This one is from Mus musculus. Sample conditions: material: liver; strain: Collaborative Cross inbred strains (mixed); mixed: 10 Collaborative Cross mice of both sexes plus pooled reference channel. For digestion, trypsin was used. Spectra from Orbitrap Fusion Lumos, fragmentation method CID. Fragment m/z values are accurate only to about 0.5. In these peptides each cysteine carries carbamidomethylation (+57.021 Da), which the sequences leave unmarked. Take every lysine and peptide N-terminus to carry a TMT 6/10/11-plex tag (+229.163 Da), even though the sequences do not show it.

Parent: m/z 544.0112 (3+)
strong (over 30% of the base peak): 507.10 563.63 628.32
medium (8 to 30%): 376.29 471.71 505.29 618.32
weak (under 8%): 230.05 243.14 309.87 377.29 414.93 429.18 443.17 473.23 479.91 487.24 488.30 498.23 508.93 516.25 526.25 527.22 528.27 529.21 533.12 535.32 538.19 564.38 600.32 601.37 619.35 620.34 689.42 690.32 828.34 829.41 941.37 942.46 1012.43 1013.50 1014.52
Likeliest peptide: VTGLLDLALEK, fair or LSGLLDLALEK, speculative
More than one peptide fits the precursor and some of the fragments.
Measured neutral mass: 1629.012 Da
Peak assignments (first sequence):
* 309.87 = y3 2+
* 376.29 = y1
* 377.29 = y1 13C
* 414.93 = b6 2+
* 471.71 = b7 2+
* 505.29 = y2
* 507.10 = b8 2+
* 516.25 = y7 2+
* 563.63 = b9 2+
* 618.32 = y3
* 619.35 = y3 13C
* 628.32 = b10 2+
* 689.42 = y4
* 828.34 = b6